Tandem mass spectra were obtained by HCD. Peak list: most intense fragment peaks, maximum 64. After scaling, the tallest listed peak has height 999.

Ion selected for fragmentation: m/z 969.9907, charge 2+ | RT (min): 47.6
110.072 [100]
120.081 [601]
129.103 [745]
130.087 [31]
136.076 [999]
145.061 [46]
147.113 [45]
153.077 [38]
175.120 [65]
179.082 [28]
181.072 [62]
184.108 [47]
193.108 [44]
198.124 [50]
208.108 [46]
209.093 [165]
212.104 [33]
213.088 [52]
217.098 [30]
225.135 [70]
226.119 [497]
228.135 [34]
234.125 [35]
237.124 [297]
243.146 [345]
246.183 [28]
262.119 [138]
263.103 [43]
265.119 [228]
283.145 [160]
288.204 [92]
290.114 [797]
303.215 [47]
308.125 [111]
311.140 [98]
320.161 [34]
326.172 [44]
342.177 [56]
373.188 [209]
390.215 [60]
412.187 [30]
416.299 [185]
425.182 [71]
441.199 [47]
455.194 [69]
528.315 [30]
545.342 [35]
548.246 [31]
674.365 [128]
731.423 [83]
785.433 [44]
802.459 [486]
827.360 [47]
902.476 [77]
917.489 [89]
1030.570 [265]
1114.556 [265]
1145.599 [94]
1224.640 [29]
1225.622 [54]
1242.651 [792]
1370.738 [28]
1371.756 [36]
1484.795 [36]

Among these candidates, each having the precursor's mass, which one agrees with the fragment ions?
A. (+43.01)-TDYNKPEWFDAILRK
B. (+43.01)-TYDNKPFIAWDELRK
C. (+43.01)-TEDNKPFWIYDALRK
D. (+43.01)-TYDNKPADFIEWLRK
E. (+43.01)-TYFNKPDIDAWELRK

E, i.e. (+43.01)-TYFNKPDIDAWELRK. Matched b and y ions stand at 4 for A, 8 for B, 4 for C, 7 for D and 15 for E.

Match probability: 99%
Peak annotations: 136.08 is Imm-Y, 290.11 is b2-H2O, 1242.65 is y10, 129.10 is y1-H2O, 120.08 is Imm-F, 802.46 is y6, 243.15 is int(NK), 1030.57 is y8, 416.30 is y3, 283.15 is int(YF-CO), 262.12 is int(FN), 308.13 is b2, 311.14 is int(YF), 1145.60 is y9, 917.49 is y7, 731.42 is y5, 425.18 is int(YFN), 455.19 is b3, 390.22 is int(FNK), 1225.62 is y10-NH3, 213.09 is int(PD), 303.22 is y2, 441.20 is int(PDID), 145.06 is b1, 147.11 is y1, 785.43 is y6-NH3, 326.17 is int(PDI), 1484.80 is y12, 234.13 is int(FN-CO), 545.34 is y4, 130.09 is y1-NH3, 528.32 is y4-NH3, 1224.64 is y10-H2O, 1370.74 is y11